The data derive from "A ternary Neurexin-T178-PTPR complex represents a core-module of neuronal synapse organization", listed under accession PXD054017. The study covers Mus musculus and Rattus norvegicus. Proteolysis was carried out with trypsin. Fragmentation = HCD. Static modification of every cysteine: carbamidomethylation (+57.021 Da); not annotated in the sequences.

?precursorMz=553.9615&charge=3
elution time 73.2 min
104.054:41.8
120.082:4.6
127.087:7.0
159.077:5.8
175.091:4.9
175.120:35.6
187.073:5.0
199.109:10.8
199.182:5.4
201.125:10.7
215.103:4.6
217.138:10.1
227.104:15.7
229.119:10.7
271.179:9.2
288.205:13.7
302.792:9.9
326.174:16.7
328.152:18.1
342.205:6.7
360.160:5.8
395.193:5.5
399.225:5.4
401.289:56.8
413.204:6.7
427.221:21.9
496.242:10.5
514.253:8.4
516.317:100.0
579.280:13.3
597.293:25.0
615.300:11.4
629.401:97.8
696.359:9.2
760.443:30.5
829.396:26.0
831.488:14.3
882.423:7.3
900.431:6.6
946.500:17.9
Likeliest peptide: TPEVSTVDAMLDLIR
Match probability: 99%
PTMs: none
Molecular formula: C71H122N18O25S
Calculated monoisotopic mass: 1658.8549 Da
Precursor error: +4.7 ppm
Intensity explained: 90%
Protein match: Excitatory amino acid transporter 3 (Slc1a1, P51907)
Peaks accounted for:
175.120,y1
288.205,y2
401.289,y3
516.317,y4
629.401,y5
760.443,y6
946.500,y8
199.109,b2
328.152,b3
427.221,b4
514.253,b5
615.300,b6
829.396,b8
900.431,b9
271.179,y2-NH3
496.242,b5-H2O
597.293,b6-H2O
696.359,b7-H2O
882.423,b9-H2O
399.225,a4
159.077,int. DA-CO
187.073,int. DA
201.125,int. TV
215.103,int. VD
227.104,int. PE
229.119,int. EV
326.174,int. PEV
342.205,int. LDL
360.160,int. MLD
413.204,int. PEVS
104.054,imm M